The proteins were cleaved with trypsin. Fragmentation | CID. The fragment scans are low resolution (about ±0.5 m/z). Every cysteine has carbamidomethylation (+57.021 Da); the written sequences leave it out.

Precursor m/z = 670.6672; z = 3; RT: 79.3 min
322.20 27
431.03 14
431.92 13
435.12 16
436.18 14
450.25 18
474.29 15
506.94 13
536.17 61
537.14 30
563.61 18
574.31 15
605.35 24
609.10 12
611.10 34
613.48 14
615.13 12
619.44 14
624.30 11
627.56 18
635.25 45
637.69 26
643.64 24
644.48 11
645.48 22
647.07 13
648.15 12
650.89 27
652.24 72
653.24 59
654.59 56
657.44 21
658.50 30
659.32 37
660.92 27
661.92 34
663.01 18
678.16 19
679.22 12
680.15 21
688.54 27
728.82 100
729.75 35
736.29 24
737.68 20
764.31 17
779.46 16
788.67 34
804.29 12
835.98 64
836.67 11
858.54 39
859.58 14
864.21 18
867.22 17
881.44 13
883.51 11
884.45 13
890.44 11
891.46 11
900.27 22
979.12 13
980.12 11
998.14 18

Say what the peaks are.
{"322.20": "y2", "435.12": "y3", "450.25": "y7++", "506.94": "y8++", "536.17": "y4", "635.25": "y5", "637.69": "b10++", "688.54": "y11++ or b11++", "728.82": "b12-H2O++", "736.29": "y6", "737.68": "b12++", "788.67": "b13++", "835.98": "b14-H2O++", "867.22": "y14++"}

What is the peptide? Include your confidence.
{"LYEDNEYALYTVTLFR": 0.99}